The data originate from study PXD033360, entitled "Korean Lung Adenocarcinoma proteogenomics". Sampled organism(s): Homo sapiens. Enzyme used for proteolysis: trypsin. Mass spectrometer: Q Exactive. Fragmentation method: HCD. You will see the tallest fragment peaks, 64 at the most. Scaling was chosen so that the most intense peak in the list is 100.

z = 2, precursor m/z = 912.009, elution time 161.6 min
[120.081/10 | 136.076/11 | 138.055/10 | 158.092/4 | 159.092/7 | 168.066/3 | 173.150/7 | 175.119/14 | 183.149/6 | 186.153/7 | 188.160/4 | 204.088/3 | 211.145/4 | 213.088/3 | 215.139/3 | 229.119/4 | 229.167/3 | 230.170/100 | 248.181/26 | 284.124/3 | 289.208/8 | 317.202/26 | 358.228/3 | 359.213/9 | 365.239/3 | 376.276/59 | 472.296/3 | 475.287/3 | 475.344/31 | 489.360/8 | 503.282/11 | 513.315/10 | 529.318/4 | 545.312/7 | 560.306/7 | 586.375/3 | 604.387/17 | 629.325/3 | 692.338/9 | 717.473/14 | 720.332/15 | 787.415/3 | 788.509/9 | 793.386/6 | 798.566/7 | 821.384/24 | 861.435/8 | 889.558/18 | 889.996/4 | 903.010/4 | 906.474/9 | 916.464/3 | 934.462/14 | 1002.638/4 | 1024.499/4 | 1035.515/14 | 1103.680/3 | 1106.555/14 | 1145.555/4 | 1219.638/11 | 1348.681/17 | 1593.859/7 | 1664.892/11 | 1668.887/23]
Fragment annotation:
376.276 → y1 +K(+229.16)
475.344 → y2 +V
604.387 → y3 +E
717.473 → y4 +L
788.509 → y5 +A
889.558 → y6 +T
1002.638 → y7 +I
1103.680 → y8 +T
317.202 → b1 +(+229.16)-S
503.282 → b2 +W
560.306 → b3 +G
720.332 → b4 +C(+57.02)
821.384 → b5 +T
934.462 → b6 +I
1035.515 → b7 +T
1106.555 → b8 +A
1219.638 → b9 +L
1348.681 → b10 +E
586.375 → y3-H2O
916.464 → b6-H2O
289.208 → a1
475.287 → a2
692.338 → a4
793.386 → a5
906.474 → a6
903.010 → precursor-H2O++
215.139 → internal TI
229.119 → internal EV
159.092 → immonium W
230.170 → whole tag
Assignment: (+229.16)-SWGC(+57.02)TITALEVK(+229.16) - firm, 99%
Molecular formula: C76[13C]8H137N17[15N]2O23S | Matched intensity: 67% | Backbone bonds with an ion: 11 of 11 | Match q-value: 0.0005 | Protein: Galactose mutarotase (GALM, Q96C23) | Precursor neutral mass: 1822.003 Da | Termini: one end was not made by the enzyme | Order not shown by the fragments: none